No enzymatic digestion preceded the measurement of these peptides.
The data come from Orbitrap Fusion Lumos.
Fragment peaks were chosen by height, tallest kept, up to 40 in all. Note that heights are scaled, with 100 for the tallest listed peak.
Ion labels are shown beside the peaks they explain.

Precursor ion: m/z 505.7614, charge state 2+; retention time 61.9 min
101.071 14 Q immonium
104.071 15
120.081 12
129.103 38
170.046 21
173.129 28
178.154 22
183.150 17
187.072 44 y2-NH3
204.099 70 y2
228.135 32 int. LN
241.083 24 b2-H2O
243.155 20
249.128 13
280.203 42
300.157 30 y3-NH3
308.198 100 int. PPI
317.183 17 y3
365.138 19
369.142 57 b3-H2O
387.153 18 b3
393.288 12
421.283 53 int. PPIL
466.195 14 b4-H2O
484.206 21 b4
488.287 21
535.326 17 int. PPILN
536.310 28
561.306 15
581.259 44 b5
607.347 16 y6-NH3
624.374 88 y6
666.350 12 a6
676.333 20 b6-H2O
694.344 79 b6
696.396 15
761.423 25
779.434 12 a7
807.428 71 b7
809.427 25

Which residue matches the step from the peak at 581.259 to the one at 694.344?
The peaks are 113.085 apart, matching leucine or isoleucine (L/I) with residue mass 113.084.

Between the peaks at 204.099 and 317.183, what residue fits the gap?
Gap: 113.084 | Match: leucine or isoleucine (L/I) | Residue mass: 113.084

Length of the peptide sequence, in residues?
9 amino acid residues.

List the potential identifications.
EEQPPILNA
Match confidence: 99%

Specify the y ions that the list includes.
y2, y3 and y6.

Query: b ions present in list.
b3, b4, b5, b6 and b7.

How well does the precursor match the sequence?
Using the theoretical m/z of 505.7613, one obtains an error of +0.2 ppm.

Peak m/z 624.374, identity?
What appears at m/z 624.374 is y6, namely the last 6 residues (PPILNA), charge 1+.